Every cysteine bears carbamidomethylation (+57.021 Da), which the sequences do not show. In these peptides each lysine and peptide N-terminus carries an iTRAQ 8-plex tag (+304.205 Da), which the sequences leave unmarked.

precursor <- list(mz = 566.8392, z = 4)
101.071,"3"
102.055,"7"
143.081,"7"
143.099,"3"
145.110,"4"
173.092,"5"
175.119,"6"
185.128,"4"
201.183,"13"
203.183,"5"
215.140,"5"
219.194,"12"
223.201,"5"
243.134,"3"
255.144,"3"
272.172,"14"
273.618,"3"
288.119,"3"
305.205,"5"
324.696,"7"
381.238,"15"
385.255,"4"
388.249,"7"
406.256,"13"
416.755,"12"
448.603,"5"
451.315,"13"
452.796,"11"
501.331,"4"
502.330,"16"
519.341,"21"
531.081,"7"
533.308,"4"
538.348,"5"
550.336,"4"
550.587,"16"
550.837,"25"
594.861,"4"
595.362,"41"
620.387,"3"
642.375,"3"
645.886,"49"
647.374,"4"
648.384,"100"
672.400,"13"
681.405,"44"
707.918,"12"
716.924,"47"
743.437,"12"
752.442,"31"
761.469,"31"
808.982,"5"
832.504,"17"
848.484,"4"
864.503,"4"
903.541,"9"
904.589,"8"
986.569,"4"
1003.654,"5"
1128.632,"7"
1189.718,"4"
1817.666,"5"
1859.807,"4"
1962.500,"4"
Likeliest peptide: TIEIAAATGEVSKIPR
Chance of being right: 99%
Close rivals: none in contention
Mods: only the fixed ones; Molecular formula: C86[13C]14H174N26[15N]2O30; Monoisotopic mass: 2263.3361 Da; Precursor mass error: -3.7 ppm; Bond coverage: 13 of 15; Measured neutral mass: 2263.328 Da
Fragment annotation:
175.119: y1 +R
272.172: y2 +P
385.255: y3 +I
904.589: y5 +SK
452.796: y5++
1003.654: y6 +V
502.330: y6++
1189.718: y8 +GE
595.362: y8++
645.886: y9++ +T
681.405: y10++ +A
716.924: y11++ +A
752.442: y12++ +A
808.982: y13++ +I
406.256: b1 +T
519.341: b2 +I
648.384: b3 +E
761.469: b4 +I
832.504: b5 +A
903.541: b6 +A
255.144: y2-NH3
672.400: y10-H2O++
707.918: y11-H2O++
864.503: y14-H2O++
501.331: b2-H2O
143.081: int AA
173.092: int AT
185.128: int IA
215.140: int IE-CO
243.134: int IE
288.119: int TGE
102.055: E immonium

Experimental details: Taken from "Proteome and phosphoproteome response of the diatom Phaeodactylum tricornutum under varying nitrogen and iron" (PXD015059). This one is from Phaeodactylum tricornutum. Spectra from LTQ Orbitrap Velos.